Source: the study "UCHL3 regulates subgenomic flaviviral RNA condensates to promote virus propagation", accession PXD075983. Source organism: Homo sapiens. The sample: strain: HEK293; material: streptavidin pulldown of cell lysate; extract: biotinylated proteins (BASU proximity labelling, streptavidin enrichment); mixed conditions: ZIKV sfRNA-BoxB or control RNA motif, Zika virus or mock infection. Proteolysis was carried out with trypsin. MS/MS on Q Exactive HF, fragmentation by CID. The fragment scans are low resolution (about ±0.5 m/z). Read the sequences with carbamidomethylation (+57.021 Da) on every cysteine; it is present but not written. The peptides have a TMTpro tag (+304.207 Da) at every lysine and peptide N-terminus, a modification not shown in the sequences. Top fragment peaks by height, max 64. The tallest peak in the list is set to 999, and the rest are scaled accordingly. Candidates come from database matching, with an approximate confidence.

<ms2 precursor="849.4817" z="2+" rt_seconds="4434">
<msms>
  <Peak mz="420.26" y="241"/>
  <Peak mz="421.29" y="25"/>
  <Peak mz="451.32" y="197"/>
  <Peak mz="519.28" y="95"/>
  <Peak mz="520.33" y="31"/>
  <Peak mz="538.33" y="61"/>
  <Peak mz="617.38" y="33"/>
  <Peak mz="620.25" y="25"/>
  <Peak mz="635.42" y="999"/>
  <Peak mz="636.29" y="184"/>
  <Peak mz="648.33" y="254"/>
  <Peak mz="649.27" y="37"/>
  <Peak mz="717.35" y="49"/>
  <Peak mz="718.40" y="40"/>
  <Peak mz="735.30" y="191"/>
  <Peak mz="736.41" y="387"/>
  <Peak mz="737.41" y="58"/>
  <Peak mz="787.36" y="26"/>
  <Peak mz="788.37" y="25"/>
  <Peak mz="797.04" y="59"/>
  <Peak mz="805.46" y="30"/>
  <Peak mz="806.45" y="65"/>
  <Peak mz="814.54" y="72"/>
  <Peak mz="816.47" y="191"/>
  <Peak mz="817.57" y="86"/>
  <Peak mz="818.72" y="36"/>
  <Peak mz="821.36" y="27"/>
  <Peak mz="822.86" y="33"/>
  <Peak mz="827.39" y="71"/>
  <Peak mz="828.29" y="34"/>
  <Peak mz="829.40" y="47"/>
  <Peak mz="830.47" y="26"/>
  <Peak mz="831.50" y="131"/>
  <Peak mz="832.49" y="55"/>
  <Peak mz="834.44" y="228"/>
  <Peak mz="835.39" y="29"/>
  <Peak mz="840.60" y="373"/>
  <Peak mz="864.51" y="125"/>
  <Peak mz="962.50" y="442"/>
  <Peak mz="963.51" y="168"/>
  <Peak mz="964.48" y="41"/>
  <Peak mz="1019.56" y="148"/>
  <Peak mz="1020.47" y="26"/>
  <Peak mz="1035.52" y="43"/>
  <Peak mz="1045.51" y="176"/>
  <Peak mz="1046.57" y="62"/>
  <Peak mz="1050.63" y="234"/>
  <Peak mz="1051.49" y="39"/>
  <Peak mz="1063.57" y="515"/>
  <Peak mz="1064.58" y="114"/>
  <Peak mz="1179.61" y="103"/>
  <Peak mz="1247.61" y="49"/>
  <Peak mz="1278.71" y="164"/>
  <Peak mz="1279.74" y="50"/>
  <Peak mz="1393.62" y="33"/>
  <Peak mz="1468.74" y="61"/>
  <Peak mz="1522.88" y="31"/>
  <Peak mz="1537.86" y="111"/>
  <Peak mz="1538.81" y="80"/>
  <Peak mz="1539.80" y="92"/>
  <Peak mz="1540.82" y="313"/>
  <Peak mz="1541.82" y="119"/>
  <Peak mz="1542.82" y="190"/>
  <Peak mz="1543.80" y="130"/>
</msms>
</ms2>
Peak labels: 451.32: y1 +K; 538.33: y2 +S; 635.42: y3 +P; 736.41: y4 +T; 864.51: y5 +Q; 1050.63: y7 +SV; 1179.61: y8 +E; 1278.71: y9 +V; 420.26: b1 +D; 519.28: b2 +V; 648.33: b3 +E; 735.30: b4 +S; 834.44: b5 +V; 962.50: b6 +Q; 1063.57: b7 +T; 1247.61: b9 +PS; 617.38: y3-H2O; 717.35: b4-H2O; 816.47: b5-H2O; 1045.51: b7-H2O; 620.25: a3; 806.45: a5; 1035.52: a7; 840.60: p-H2O²⁺; 421.29: b1 M+1; 636.29: y3 M+1; 649.27: b3 M+1; 737.41: y4 M+1; 817.57: b5-H2O M+1; 835.39: b5 M+1; 1051.49: y7 M+1; 1064.58: b7 M+1; 1279.74: y9 M+1
Assignment: DVESVQTPSK
Reliability: 99%
Chemical formula: C61[13C]14H126N14[15N]4O25 | Precursor mass error: -0.2 ppm | Cleavages seen: 9 of 9 | Protein's organism: Homo sapiens | Measured neutral mass: 1696.949 Da